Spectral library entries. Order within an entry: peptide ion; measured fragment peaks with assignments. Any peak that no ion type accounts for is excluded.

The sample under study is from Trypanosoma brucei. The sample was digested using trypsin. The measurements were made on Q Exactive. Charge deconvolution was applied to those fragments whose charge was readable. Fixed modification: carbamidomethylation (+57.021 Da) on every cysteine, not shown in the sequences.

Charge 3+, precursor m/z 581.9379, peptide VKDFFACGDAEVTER
102.056 | 36 [imm. E]
120.081 | 100 [imm. F]
133.043 | 44 [imm. C(cam)]
175.119 | 82 [y1]
405.209 | 61 [y3]
504.278 | 96 [y4]
633.320 | 62 [y5]
704.357 | 52 [y6]
819.383 | 25 [y7]
876.401 | 54 [y8]
Confidence in the match: very strong, 99%

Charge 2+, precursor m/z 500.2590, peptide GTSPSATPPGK
129.103 | 42 [y1-H2O]
130.086 | 12 [y1-NH3]
131.082 | 7 [a2]
141.066 | 18 [b2-H2O]
147.113 | 17 [y1]
157.097 | 10 [internal SP-CO]
159.076 | 9 [b2]
167.082 | 2 [internal SP-H2O]
185.092 | 18 [internal SP]
187.107 | 2 [y2-NH3]
204.135 | 5 [y2]
228.098 | 12 [b3-H2O]
270.145 | 6 [internal ATP]
286.141 | 2 [internal TSP]
301.187 | 10 [y3]
325.150 | 2 [b4-H2O]
368.705 | 4 [y8-H2O++]
380.232 | 2 [y4-H2O]
398.240 | 81 [y4]
570.325 | 10 [y6]
639.342 | 7 [y7-H2O]
657.358 | 30 [y7]
754.410 | 100 [y8]
823.432 | 34 [y9-H2O]
841.439 | 14 [y9]
Confidence in the match: very strong, 99%